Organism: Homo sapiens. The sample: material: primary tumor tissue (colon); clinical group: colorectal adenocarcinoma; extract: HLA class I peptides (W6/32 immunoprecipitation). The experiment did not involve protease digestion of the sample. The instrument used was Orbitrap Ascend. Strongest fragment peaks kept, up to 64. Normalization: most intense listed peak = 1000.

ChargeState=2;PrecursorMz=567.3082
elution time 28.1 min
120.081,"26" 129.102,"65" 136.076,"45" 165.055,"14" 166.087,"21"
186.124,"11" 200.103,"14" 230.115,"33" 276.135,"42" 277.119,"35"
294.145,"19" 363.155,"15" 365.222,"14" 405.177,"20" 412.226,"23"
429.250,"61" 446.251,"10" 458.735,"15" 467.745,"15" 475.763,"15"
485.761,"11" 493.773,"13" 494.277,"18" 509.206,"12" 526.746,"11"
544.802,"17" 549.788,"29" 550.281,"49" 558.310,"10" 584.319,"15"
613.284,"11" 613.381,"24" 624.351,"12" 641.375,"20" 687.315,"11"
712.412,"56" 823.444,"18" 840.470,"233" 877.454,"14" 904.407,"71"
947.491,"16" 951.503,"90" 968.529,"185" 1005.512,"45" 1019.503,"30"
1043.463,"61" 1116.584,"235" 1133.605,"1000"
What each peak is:
166.087	y1 +F
294.145	y2 +Q
877.454	y7
1005.512	y8 +Q
641.375	b5
712.412	b6 +A
840.470	b7 +Q
968.529	b8 +Q
276.135	y2-H2O
277.119	y2-NH3
405.177	y3-NH3
624.351	b5-NH3
823.444	b7-NH3
412.226	b7-NH3²⁺
951.503	b8-NH3
475.763	b8-H2O²⁺
613.381	a5
1133.605	precursor
120.081	imm(F)
Shortlist:
1. KQREVAQQF, 99%
Modified residues: none
Chemical formula: C49H80N16O15
Calculated mass: 1132.5989 Da
Precursor mass error: +2.6 ppm
Matched intensity: 67%
Backbone bonds with an ion: 6 of 8
Precursor neutral mass: 1132.602 Da
Residues the ladder does not order: R3-V5